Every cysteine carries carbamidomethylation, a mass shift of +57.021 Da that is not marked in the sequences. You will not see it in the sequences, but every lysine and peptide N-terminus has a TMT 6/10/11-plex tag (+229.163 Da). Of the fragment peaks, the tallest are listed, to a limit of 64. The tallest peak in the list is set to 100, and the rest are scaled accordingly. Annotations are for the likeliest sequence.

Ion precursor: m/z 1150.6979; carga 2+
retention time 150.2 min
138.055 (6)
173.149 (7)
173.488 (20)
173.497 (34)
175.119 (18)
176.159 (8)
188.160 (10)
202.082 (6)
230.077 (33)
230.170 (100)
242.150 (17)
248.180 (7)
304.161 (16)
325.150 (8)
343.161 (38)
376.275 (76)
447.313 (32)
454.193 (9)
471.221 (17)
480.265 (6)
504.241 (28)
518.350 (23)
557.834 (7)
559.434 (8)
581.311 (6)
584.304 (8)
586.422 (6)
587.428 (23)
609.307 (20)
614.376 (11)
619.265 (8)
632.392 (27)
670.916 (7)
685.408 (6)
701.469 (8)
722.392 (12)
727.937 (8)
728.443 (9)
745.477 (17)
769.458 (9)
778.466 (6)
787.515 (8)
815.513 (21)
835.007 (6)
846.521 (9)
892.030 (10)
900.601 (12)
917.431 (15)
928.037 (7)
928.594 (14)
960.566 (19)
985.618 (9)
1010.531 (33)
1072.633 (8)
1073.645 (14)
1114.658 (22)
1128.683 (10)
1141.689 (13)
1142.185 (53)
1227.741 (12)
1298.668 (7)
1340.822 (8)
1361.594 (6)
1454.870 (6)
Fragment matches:
ion	m/z
y1 +K	376.275
y2 +A	447.313
y3 +A	518.350
y4 +N	632.392
y5 +L	745.477
y6 +T	846.521
y7 +N	960.566
y8 +I	1073.645
b1 +K	587.428
b2 +N	701.469
b3 +N	815.513
b4 +L	928.594
b5 +G	985.618
b6 +E	1114.658
b7 +L	1227.741
b7 2+	614.376
b8 +I	1340.822
b8 2+	670.916
b9 +N	1454.870
b9 2+	727.937
b10 2+ +T	778.466
b11 2+ +L	835.007
b12 2+ +N	892.030
y5-NH3	728.443
b10-H2O 2+	769.458
a1	559.434
a3	787.515
a4	900.601
precursor-H2O 2+	1141.689
precursor-NH3 2+	1142.185
cleaved tag	230.170
Leading candidate: KNNLGELINTLNAAK, probability 99%
PTMs: only the fixed ones | Monoisotopic mass: 2299.3832 Da | Intensity explained: 57%

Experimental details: Biological source: Sus scrofa domesticus. Recorded for this sample: strain: Large White; material: myocardial tissue. Digested with trypsin. Data were collected with HCD fragmentation on Orbitrap Fusion.